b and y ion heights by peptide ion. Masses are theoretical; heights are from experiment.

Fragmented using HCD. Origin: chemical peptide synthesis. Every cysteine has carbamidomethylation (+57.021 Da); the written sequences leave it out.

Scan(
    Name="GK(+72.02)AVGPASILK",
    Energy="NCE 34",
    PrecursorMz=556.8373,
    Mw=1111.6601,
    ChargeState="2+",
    data=[(147.113, 13, "y1"), (258.145, 94, "b2"), (260.197, 10, "y2"), (329.182, 75, "b3"), (373.281, 6, "y3"), (428.250, 4, "b4"), (460.313, 10, "y4"), (485.272, 1, "b5"), (528.327, 2, "y10(2+)"), (531.350, 1, "y5"), (628.403, 22, "y6"), (685.424, 85, "y7"), (784.493, 57, "y8"), (855.530, 100, "y9")]
)

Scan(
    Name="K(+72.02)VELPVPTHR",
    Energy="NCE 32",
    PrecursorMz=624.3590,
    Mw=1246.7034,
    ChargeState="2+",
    data=[(175.119, 32, "y1"), (300.192, 51, "b2"), (353.703, 1, "y6(2+)"), (429.234, 57, "b3"), (474.767, 1, "y8(2+)"), (510.278, 36, "y4"), (542.318, 9, "b4"), (609.347, 6, "y5"), (639.371, 2, "b5"), (706.399, 100, "y6"), (738.440, 1, "b6"), (819.484, 24, "y7"), (835.492, 1, "b7"), (948.526, 56, "y8"), (1047.595, 9, "y9")]
)

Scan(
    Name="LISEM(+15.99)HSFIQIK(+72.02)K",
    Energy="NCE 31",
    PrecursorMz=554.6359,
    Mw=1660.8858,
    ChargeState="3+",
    data=[(147.113, 71, "y1"), (227.175, 34, "b2"), (314.207, 8, "b3"), (347.229, 59, "y2"), (364.176, 4, "b6(2+)"), (460.313, 19, "y3"), (481.226, 7, "b8(2+)"), (536.811, 6, "y8(2+)"), (588.372, 29, "y4"), (590.285, 2, "b5"), (610.329, 16, "y9(2+)"), (658.339, 1, "b11(2+)"), (674.850, 6, "y10(2+)"), (701.456, 12, "y5"), (718.366, 100, "y11(2+)"), (774.908, 13, "y12(2+)"), (848.524, 11, "y6"), (935.556, 25, "y7"), (1072.615, 5, "y8"), (1074.529, 2, "b9"), (1315.672, 1, "b11")]
)

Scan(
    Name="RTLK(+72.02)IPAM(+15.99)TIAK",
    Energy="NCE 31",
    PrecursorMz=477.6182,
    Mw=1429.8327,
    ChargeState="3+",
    data=[(147.113, 32, "y1"), (166.121, 1, "y3(2+)"), (186.124, 3, "b3(2+)"), (218.150, 7, "y2"), (286.182, 38, "b4(2+)"), (331.234, 2, "y3"), (371.240, 18, "b3"), (374.207, 53, "y7(2+)"), (430.749, 1, "y8(2+)"), (432.282, 13, "y4"), (500.286, 2, "b8(2+)"), (571.356, 100, "b4"), (579.317, 8, "y5"), (650.354, 15, "y6"), (684.440, 60, "b5"), (747.407, 81, "y7"), (860.491, 4, "y8")]
)

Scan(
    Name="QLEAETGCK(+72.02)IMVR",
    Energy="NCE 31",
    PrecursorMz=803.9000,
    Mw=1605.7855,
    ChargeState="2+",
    data=[(175.119, 96, "y1"), (242.150, 77, "b2"), (371.193, 100, "b3"), (405.228, 94, "y3"), (439.733, 5, "y6(2+)"), (442.230, 14, "b4"), (518.312, 37, "y4"), (571.272, 30, "b5"), (601.790, 1, "b10(2+)"), (716.844, 12, "b12(2+)"), (718.428, 28, "y5"), (729.341, 1, "b7"), (935.480, 33, "y7"), (1089.488, 5, "b9"), (1165.570, 6, "y9"), (1202.572, 11, "b10"), (1333.613, 1, "b11"), (1432.681, 1, "b12")]
)